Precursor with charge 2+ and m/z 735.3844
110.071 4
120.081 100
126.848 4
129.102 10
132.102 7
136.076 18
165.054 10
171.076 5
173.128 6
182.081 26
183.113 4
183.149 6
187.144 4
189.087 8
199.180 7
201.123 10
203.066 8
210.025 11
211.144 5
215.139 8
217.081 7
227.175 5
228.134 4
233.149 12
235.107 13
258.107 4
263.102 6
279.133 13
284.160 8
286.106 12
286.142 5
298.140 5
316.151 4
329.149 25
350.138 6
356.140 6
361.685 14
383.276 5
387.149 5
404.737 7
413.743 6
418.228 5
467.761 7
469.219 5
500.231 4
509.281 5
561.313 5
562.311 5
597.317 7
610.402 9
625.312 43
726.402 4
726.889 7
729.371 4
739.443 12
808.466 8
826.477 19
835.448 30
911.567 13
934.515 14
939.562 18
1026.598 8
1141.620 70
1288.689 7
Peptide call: LLRVQESISDFY (high, 99%)
Modified residues: none
Calculated monoisotopic mass: 1468.7562 Da
Error: -1.3 ppm
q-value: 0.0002
Protein: Ryanodine receptor 2 (RYR2, Q92736)
Residues: 3878-3889
Taxon: Homo sapiens
Residues whose order the peaks leave open: V4-Q5
Ions assigned:
m/z 120.081: imm F
m/z 136.076: imm Y
m/z 173.128: internal-SI-CO
m/z 182.081: y1+
m/z 183.113: internal-SI-H2O
m/z 189.087: internal-ES-CO
m/z 199.180: a2+
m/z 201.123: internal-SI
m/z 203.066: internal-SD
m/z 217.081: internal-ES
m/z 227.175: b2+
m/z 228.134: internal-VQ
m/z 235.107: internal-DF-CO
m/z 258.107: internal-QE
m/z 263.102: internal-DF
m/z 298.140: internal-ISD-H2O
m/z 316.151: internal-ISD
m/z 329.149: y2+
m/z 383.276: b3+
m/z 404.737: b7-H2O++
m/z 413.743: b7++
m/z 562.311: b10-H2O++
m/z 610.402: b5+
m/z 739.443: b6+
m/z 808.466: b7-H2O+
m/z 826.477: b7+
m/z 911.567: a8+
m/z 939.562: b8+
m/z 1026.598: b9+
m/z 1141.620: b10+
m/z 1288.689: b11+

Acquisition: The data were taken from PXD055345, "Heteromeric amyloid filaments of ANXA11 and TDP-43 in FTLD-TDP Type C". Sample source (organism): Homo sapiens. Recorded for this sample: material: prefrontal cortex, sarkosyl-insoluble filament extract; clinical group: FTLD-TDP type C; extract: sarkosyl-insoluble, chymotrypsin digest; fraction: 1. Protease used: chymotrypsin. MS2 spectra: HCD, acquired on Q Exactive Plus.